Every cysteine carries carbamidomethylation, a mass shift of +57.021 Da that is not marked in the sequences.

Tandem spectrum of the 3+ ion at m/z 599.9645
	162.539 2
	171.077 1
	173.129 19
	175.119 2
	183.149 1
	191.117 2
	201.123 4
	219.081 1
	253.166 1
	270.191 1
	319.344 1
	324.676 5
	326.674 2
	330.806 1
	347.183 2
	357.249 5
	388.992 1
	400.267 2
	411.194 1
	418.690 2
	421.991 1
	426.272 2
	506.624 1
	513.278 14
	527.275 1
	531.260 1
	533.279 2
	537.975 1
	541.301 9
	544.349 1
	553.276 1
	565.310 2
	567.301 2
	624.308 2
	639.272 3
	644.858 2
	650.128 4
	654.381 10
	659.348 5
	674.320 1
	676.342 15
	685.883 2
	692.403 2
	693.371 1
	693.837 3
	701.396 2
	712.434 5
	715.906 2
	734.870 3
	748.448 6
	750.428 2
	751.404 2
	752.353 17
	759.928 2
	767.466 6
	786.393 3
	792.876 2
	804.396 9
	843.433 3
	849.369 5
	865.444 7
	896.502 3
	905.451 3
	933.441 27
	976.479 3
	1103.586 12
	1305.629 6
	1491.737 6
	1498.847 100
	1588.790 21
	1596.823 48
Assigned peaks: y3 at 357.25 | y5 at 639.27 | y6 at 752.35 | y7 at 865.44 | b2 at 270.19 | b4 at 513.28 | b5 at 676.34 | b6 at 804.40 | b7 at 933.44 | y4-H3PO4 at 426.27 | y5-H3PO4 at 541.30 | y6-H3PO4 at 654.38 | y7-H3PO4 at 767.47 | y8-H3PO4 at 896.50 | y8-H2O at 976.48 | b2-NH3 at 253.17 | b3-NH3++ at 191.12 | b6-H2O at 786.39 | a7 at 905.45 | prec-H3PO4+++ at 567.30
First choice: IRQDYQEILDS(+79.97)PIK (99%)
Error: +0.4 ppm
Precursor neutral mass: 1796.872 Da
Termini: one end was not made by the enzyme

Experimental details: Taxonomy: Carassius carassius. Experimental condition: material: brain; extract: phosphopeptides (TiO2 enrichment). Proteins were proteolysed with trypsin. Acquired on Q Exactive.